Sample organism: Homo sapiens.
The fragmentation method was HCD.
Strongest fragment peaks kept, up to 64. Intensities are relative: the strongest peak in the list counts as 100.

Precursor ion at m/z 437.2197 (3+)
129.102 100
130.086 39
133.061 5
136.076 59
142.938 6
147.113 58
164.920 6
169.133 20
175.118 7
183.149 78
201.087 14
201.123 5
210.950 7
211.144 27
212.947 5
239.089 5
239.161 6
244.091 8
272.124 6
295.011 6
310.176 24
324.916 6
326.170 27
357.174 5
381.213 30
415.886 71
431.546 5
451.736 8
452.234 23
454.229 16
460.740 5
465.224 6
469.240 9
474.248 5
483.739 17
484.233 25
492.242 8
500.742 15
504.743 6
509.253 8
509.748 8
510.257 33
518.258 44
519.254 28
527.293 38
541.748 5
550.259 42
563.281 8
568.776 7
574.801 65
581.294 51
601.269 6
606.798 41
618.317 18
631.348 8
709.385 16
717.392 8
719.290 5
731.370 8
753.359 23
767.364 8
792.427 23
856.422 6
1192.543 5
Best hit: PLDQM[Oxidation]KAEAYK
Confidence: 99%
Elemental formula: C57H92N14O19S | Calculated monoisotopic mass: 1308.6384 Da | Backbone bonds with an ion: 10 of 10 | Protein's organism: Homo sapiens | Measured neutral mass: 1308.637 Da | Stretches of unproven order: none
Matched peaks:
129.102 100 y1-H2O+
130.086 39 y1-NH3+
133.061 5 ?
136.076 59 imm. Y
142.938 6 ?
147.113 58 y1+
164.920 6 ?
169.133 20 ?
175.118 7 ?
183.149 78 a2+
201.087 14 internal AE
201.123 5 ?
210.950 7 ?
211.144 27 b2+
212.947 5 ?
239.089 5 ?
239.161 6 ?
244.091 8 internal DQ
272.124 6 internal AEA
295.011 6 ?
310.176 24 y2+
324.916 6 ?
326.170 27 b3+
357.174 5 internal LDQ
381.213 30 y3+
415.886 71 precursor-CH4SO+++
431.546 5 precursor-NH3+++
451.736 8 ?
452.234 23 ?
454.229 16 b4+
460.740 5 ?
465.224 6 b8++
469.240 9 ?
474.248 5 ?
483.739 17 y8-H2O++
484.233 25 y8-NH3++
492.242 8 y4-H2O+
500.742 15 b9++
504.743 6 ?
509.253 8 ?
509.748 8 ?
510.257 33 y4+
518.258 44 y9-CH4SO++
519.254 28 ?
527.293 38 ?
541.748 5 y9-NH3++
550.259 42 y9++
563.281 8 y5-H2O+
568.776 7 ?
574.801 65 y10-CH4SO++
581.294 51 y5+
601.269 6 b5+
606.798 41 y10++
618.317 18 ?
631.348 8 ?
709.385 16 y6+
717.392 8 ?
719.290 5 ?
731.370 8 ?
753.359 23 ?
767.364 8 ?
792.427 23 y7-CH4SO+
856.422 6 y7+
1192.543 5 ?